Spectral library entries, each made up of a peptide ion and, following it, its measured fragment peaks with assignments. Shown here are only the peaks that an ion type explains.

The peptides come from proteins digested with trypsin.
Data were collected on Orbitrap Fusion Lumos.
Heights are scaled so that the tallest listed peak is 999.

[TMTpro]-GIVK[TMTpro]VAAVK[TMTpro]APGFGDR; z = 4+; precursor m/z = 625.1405
175.118 (822) y1
305.213 (183) intact tag
362.235 (169) b1
475.320 (356) b2
503.848 (432) b4^2+
553.382 (312) b5^2+
574.387 (271) b3
588.901 (296) b6^2+
593.739 (463) b9^3+
617.417 (614) b10^3+
648.308 (999) y6
673.953 (234) b8^2+
696.897 (242) y11^2+
719.344 (552) y7
1151.647 (243) y8
1250.713 (167) y9
1321.751 (238) y10
1392.796 (306) y11
1491.857 (169) y12
Certainty: 0.99

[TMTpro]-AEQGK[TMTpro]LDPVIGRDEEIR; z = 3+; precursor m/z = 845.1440
175.118 (81) y1
288.202 (230) y2
305.214 (25) intact tag
376.252 (26) b1
417.243 (43) y3
505.294 (26) b2
546.287 (98) y4
583.319 (27) y10-H2O^2+
583.813 (45) y10-NH3^2+
592.323 (999) y10^2+
633.354 (25) b3
638.360 (48) int(PVIGRD)
661.313 (31) y5
675.895 (150) b7^2+
839.471 (111) precursor-NH3^3+
839.803 (206) precursor-NH3^3+ 13C
970.491 (31) y8-NH3
994.575 (33) b13^2+
1166.621 (110) y10-NH3
1183.637 (244) y10
1350.784 (324) b7
Certainty: 0.99

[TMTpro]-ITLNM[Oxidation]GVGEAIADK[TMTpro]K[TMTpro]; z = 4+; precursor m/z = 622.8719
205.064 (77) int(M[Oxidation]G)
258.107 (87) int(GEA)
305.214 (90) intact tag
418.298 (244) b1
442.314 (222) y2^2+
451.319 (210) y1
499.828 (221) y3^2+
519.346 (314) b2
535.346 (628) y4^2+
591.888 (371) y5^2+
627.406 (352) y6^2+
632.429 (376) b3
691.927 (119) y7^2+
720.438 (999) y8^2+
746.472 (598) b4
798.483 (111) y10^2+
933.504 (91) b6-NH3
950.528 (221) b6
Certainty: 0.99